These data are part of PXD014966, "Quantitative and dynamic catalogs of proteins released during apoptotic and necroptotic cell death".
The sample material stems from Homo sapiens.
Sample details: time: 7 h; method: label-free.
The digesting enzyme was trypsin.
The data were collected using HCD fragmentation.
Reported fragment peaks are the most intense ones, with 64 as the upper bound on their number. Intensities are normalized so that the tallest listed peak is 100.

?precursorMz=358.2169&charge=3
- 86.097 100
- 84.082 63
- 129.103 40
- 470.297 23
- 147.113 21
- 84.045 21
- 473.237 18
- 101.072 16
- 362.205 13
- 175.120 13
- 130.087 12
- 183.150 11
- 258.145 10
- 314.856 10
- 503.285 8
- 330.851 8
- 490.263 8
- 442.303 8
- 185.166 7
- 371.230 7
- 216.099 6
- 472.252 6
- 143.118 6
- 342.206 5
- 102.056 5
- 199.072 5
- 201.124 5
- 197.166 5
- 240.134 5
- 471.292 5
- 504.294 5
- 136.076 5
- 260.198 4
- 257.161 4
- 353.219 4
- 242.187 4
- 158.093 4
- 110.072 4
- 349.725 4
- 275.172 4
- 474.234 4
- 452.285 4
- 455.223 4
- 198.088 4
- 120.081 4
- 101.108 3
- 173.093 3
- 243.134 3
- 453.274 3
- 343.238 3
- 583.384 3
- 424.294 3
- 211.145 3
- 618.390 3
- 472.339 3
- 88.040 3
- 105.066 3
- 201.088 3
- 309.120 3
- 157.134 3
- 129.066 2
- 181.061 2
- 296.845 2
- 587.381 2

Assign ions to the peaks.
147.11 = y1, 275.17 = y2, 362.21 = y3, 490.26 = y4, 242.19 = b2, 371.23 = b3, 470.30 = b4, 583.38 = b5, 129.10 = y1-H2O, 130.09 = y1-NH3, 257.16 = y2-H2O, 258.15 = y2-NH3, 173.09 = y3-NH3^2, 472.25 = y4-H2O, 473.24 = y4-NH3, 353.22 = b3-H2O, 452.29 = b4-H2O, 453.27 = b4-NH3, 101.11 = a1, 343.24 = a3, 442.30 = a4, 198.09 = internal QS-H2O, 216.10 = internal QS, 243.13 = internal LE, 342.21 = internal LEV, 84.05 = E-H2O immonium, 84.08 = K-NH3 immonium, 86.10 = L/I immonium, 101.07 = Q immonium, 102.06 = E immonium

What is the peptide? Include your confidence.
KLEVLQSQK 99%